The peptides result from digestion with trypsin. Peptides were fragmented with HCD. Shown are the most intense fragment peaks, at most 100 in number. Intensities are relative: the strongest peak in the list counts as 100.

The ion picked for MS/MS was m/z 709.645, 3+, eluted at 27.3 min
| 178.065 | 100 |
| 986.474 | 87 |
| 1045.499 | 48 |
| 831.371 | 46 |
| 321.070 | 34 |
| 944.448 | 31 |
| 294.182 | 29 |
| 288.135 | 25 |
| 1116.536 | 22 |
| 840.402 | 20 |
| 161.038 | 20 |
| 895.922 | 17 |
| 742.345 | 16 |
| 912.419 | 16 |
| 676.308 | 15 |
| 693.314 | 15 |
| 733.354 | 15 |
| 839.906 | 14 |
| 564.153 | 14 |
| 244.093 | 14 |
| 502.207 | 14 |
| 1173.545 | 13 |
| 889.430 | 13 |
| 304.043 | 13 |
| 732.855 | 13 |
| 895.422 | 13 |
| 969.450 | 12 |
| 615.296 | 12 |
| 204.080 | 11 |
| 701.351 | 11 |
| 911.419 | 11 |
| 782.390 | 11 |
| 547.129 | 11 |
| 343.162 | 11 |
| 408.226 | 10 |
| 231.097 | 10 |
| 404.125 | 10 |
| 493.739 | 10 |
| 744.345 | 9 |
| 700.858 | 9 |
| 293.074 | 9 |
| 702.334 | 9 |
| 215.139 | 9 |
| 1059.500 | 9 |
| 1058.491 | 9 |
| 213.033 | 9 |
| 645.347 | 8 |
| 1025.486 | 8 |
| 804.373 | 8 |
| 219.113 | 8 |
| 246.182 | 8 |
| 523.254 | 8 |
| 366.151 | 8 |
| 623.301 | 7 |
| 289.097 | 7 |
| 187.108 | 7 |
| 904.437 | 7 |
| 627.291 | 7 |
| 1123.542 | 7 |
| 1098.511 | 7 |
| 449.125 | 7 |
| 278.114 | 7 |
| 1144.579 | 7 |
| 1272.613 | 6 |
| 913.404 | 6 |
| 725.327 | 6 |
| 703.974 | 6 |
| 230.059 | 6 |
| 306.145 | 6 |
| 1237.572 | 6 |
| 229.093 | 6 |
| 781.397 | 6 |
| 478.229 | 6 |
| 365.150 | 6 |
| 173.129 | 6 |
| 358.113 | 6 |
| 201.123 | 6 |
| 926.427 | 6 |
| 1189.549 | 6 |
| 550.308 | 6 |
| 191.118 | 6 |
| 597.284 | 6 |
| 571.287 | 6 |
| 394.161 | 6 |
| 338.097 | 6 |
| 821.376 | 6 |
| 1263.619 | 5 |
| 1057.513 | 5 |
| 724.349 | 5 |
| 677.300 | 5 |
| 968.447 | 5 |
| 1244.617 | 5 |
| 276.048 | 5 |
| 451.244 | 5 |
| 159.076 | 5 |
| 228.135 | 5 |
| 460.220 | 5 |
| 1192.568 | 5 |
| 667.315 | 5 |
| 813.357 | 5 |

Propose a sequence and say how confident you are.
C(cam)C(cam)QDVINNHPFGNYNFK (very high)

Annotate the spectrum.
294.182: y2 | 408.226: y3 | 571.287: y4 | 742.345: y6 | 889.430: y7 | 986.474: y8 | 493.739: y8^2+ | 1123.542: y9 | 1237.572: y10 | 676.308: y11^2+ | 732.855: y12^2+ | 782.390: y13^2+ | 839.906: y14^2+ | 321.070: b2 | 449.125: b3 | 564.153: b4 | 725.327: y6-17 | 969.450: y8-17 | 724.349: y12-17^2+ | 895.422: y15-17^2+ | 547.129: b4-17 | 293.074: a2 | 703.974: prec-17^3+ | 343.162: int QDV | 366.151: int NNH | 404.125: int C(cam)QD | 733.354: y12^2+ isotope | 840.402: y14^2+ isotope | 895.922: y15-17^2+ isotope

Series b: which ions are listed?
b2, b3 and b4.